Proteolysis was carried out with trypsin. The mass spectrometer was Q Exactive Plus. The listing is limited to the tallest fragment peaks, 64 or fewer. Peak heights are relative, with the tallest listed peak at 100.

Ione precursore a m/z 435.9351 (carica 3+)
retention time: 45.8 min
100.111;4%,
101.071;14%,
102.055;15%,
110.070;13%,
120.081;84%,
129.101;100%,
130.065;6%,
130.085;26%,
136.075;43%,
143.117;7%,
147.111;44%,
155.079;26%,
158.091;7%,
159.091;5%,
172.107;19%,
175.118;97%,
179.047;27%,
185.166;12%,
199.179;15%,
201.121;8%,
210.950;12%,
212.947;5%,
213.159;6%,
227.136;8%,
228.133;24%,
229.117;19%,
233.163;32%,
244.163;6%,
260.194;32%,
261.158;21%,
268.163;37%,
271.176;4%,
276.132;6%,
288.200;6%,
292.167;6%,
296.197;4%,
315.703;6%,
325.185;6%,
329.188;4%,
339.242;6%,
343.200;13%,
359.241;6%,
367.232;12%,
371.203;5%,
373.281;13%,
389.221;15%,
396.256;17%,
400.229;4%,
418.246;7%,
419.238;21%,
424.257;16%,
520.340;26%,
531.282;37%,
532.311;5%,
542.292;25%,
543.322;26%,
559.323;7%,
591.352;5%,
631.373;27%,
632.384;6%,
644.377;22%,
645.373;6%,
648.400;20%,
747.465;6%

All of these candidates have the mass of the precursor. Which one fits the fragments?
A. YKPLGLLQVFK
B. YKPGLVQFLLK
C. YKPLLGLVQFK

Result: B, YKPGLVQFLLK. Tally of matched b and y ions: 6 for A, 9 for B and 4 for C.

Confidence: firm, 99%
Fragment annotation:
m/z 101.07: immonium Q
m/z 120.08: immonium F
m/z 129.10: y1-18
m/z 130.09: y1-17
m/z 136.08: immonium Y
m/z 147.11: y1
m/z 260.19: y2
m/z 268.16: PGL internal
m/z 292.17: b2
m/z 367.23: PGLV internal
m/z 371.20: b3-18
m/z 373.28: y3
m/z 389.22: b3
m/z 396.26: KPGL internal
m/z 520.34: y4
m/z 542.29: b5-17
m/z 559.32: b5
m/z 631.37: y5-17
m/z 648.40: y5
m/z 747.47: y6